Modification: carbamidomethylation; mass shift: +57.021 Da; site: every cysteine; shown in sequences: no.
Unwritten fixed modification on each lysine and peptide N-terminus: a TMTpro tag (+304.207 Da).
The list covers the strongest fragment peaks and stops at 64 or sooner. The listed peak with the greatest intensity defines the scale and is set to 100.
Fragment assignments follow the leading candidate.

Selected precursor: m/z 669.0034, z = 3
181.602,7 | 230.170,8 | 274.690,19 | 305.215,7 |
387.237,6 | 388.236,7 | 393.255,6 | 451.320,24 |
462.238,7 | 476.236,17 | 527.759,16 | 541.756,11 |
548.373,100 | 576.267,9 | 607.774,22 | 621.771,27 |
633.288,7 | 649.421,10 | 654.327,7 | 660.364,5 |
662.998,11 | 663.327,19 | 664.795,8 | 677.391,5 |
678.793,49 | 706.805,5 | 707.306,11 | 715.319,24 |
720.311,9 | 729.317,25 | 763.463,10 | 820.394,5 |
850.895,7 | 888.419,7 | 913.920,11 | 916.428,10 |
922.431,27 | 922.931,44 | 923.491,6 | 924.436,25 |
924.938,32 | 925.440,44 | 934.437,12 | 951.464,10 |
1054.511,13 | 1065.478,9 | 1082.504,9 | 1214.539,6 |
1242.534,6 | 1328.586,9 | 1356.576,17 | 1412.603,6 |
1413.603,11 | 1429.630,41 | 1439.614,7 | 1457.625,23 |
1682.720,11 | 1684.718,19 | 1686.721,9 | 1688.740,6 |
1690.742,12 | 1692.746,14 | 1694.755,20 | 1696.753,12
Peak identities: y2+ 548.373, b8++ 678.793, a9+ 1429.630, b7++ 621.771, b9++ 729.317, y1+ 451.320, b9+ 1457.625, y2++ 274.690, prec-NH3+++ 663.327, b5++ 476.236, b8+ 1356.576, a6+ 1054.511, b5-NH3+ 934.437, prec-H2O+++ 662.998, b6++ 541.756, y3+ 649.421, b5+ 951.464, y4+ 763.463, a8+ 1328.586, b6+ 1082.504, b9-H2O++ 720.311, b6-NH3+ 1065.478, cleaved tag 305.215, b9-H2O+ 1439.614, b7+ 1242.534, a7+ 1214.539, y5+ 923.491, b3+ 677.391, b3-NH3+ 660.364, b4-NH3+ 820.394
Potential peptides:
* RSECNMCNTPK (0.99)
Modifications: only the fixed ones
Chemical formula: C68[13C]14H139N21[15N]4O26S3
Theoretical neutral mass: 2003.9836 Da
Bonds covered: 7 of 10
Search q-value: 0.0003
Protein match: Zinc finger Ran-binding domain-containing protein 2 (Zranb2, Q9R020)
Neutral mass: 2003.988 Da

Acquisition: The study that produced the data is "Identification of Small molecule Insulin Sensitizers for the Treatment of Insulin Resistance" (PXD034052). The sample under study is from Mus musculus. Recorded for this sample: multiplex: pooled TMTpro-16plex channels of mixed experimental conditions. Digest: trypsin. Instrument: Orbitrap Eclipse, HCD.